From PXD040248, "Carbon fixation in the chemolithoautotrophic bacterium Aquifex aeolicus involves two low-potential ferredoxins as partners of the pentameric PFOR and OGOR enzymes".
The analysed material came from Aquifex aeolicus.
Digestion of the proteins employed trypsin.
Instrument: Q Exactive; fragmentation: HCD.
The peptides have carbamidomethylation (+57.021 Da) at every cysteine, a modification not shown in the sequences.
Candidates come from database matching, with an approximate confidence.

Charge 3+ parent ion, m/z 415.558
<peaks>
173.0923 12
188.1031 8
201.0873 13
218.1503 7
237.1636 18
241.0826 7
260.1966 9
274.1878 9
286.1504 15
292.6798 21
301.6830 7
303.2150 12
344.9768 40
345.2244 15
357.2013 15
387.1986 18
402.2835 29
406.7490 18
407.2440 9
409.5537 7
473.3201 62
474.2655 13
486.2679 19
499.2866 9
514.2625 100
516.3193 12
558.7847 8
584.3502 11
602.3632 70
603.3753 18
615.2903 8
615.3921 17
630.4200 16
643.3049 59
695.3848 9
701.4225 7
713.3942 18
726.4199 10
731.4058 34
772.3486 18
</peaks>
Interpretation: REEVEEAVRK
Estimated confidence: 99%
PTMs: none; Chemical formula: C51H89N17O19; Calculated monoisotopic mass: 1243.6521 Da; Backbone bonds with an ion: 6 of 9; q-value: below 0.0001; From protein: Processing protease (ymxG, O67945); Location: 398-407; Organism: Aquifex aeolicus; Neutral mass: 1243.652 Da; Order not fixed by the main ion series: R1-E2, E3-V4, R9-K10
Assigned peaks: int(EA-CO) = 173.0923 | int(EA) = 201.0873 | y4++ = 237.1636 | b2 = 286.1504 | y5-H2O++ = 292.6798 | y5++ = 301.6830 | y2 = 303.2150 | y6-H2O++ = 357.2013 | a3 = 387.1986 | y3 = 402.2835 | prec-H2O+++ = 409.5537 | y4 = 473.3201 | a4 = 486.2679 | b4 = 514.2625 | y5-H2O = 584.3502 | y5 = 602.3632 | b5 = 643.3049 | y6-H2O = 713.3942 | y6 = 731.4058 | b6 = 772.3486